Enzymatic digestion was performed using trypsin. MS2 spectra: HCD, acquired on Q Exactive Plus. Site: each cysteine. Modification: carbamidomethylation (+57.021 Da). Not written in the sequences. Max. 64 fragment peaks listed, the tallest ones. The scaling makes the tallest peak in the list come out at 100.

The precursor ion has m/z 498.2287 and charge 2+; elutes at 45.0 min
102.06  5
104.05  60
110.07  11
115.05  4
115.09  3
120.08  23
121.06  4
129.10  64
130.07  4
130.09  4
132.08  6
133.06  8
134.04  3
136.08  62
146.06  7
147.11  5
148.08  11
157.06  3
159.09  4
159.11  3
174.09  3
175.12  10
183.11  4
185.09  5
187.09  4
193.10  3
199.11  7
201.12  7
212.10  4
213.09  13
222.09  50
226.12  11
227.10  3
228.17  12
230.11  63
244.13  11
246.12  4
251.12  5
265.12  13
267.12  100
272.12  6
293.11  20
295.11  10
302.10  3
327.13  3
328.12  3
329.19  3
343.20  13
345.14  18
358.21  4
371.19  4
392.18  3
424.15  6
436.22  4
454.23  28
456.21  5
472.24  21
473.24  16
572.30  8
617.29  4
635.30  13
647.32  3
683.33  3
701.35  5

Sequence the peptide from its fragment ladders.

A precursor at m/z 498.2287 with charge 2+ means a neutral mass of 994.443 Da.

y series read C-terminus first; origin at water plus a proton (19.018):
y1 133.06: +114.04 = N
y2 230.11: +97.05 = P
y3 345.14: +115.03 = D
y4 473.24: +128.10 = K
y5 572.30: +99.06 = V
y6 701.35: +129.05 = E
Subtracting the last y ion from MH+: 294.10 = a gap that could be F + M(+15.99), or M + Y

b ladder, read from the N-terminal end, beginning with a proton (1.007):
b2 295.11: +294.10 = a gap that could be F + M(+15.99), or M + Y
b3 424.15: +129.04 = E

The steps fix [294.10]EVKDPN, where a mass stands for residues that they leave open.

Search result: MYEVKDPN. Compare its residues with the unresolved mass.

Gap 294.10 -> MY (294.104)
Calculated mass 994.443 Da; observed 994.443 Da.

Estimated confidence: 99%
Fragment matches: 102.06 imm(E); 104.05 imm(M); 115.05 y1-H2O; 133.06 y1; 136.08 imm(Y); 212.10 y2-H2O; 213.09 y2-NH3; 228.17 int VK; 230.11 y2; 244.13 int KD; 265.12 int YE-CO; 267.12 a2; 293.11 int YE; 295.11 b2; 327.13 y3-H2O; 343.20 int VKD; 345.14 y3; 392.18 int YEV; 424.15 b3; 456.21 y4-NH3; 472.24 int EVKD; 473.24 y4; 572.30 y5; 683.33 y6-H2O; 701.35 y6